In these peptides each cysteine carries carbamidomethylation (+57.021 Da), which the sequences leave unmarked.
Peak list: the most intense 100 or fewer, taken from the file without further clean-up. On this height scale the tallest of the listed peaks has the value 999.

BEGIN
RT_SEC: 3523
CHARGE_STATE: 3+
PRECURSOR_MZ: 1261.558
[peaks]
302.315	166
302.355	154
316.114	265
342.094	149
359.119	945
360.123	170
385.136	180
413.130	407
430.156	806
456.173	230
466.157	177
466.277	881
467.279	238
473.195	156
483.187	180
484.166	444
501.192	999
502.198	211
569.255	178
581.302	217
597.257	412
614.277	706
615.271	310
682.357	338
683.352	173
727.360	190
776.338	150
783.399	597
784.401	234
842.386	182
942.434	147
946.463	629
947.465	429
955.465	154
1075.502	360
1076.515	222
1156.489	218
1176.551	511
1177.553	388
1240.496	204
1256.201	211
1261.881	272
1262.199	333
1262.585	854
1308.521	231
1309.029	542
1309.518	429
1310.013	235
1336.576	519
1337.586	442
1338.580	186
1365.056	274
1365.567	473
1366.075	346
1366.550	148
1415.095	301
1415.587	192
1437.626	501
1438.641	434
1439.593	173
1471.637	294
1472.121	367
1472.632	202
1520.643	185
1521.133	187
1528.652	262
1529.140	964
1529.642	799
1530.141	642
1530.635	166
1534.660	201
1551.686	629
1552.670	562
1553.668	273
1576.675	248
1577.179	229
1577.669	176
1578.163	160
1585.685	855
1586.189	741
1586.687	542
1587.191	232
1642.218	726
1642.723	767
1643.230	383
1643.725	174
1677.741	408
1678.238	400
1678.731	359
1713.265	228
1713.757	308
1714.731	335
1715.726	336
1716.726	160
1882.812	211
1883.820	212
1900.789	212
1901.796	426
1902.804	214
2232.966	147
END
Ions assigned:
- y_3 +YKR, 466.277
- y_4 +D, 581.302
- y_5 +T, 682.357
- y_6 +T, 783.399
- y_7 +Y, 946.463
- y_8 +E, 1075.502
- y_9 +T, 1176.551
- y_10 +C, 1336.576
- y_11 +T, 1437.626
- y_12++ +N, 776.338
- y_13 +Y, 1714.731
- y_20++, 1308.521
- y_21++ +I, 1365.056
- y_24++ +DLV, 1528.652
- b_3 +NDE, 359.119
- b_4 +A, 430.156
- b_5 +A, 501.192
- b_6 +L, 614.277
- b_7 +I, 727.360
- b_8 +D, 842.386
- b_9 +L, 955.465
- y_25-NH3++, 1576.675
- b_3-NH3, 342.094
- b_4-NH3, 413.130
- b_5-H2O, 483.187
- b_5-NH3, 484.166
- a_5, 473.195
- int. DEA, 316.114
- b_3 M+1, 360.123
- y_3 M+1, 467.279
- b_5 M+1, 502.198
- y_6 M+1, 784.401
- y_7 M+1, 947.465
- y_8 M+1, 1076.515
- y_9 M+1, 1177.553
- y_20++ M+1, 1309.029
- y_10 M+1, 1337.586
- y_10 M+2, 1338.580
- y_21++ M+1, 1365.567
- y_21++ M+2, 1366.075
- y_11 M+1, 1438.641
- y_25-NH3++ M+1, 1577.179
- y_25-NH3++ M+2, 1577.669
- y_25-NH3++ M+3, 1578.163
- y_13 M+1, 1715.726
- y_13 M+2, 1716.726
First choice: NDEAALIDLVIHCSSEDWYNTCTEYTTDYKR, probability 99%
Chemical formula: C162H240N42O59S2; Theoretical neutral mass: 3781.6512 Da; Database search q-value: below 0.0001; Measured neutral mass: 3781.652 Da; Stretches of unproven order: N1-E3, H12-W18, Y29-R31

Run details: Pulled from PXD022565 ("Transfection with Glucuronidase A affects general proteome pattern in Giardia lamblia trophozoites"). This sample is of Giardia duodenalis assemblage B origin. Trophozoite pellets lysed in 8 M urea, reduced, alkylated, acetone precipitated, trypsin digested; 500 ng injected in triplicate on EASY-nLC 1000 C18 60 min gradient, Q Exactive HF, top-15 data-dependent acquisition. Experimental condition: strain: WBC6; material: trophozoites; genotype: wild type (untransfected); medium: modified TYI-S-33. Peptides were generated by digestion with trypsin. The fragmentation method was HCD, and the measurements were made on Q Exactive HF.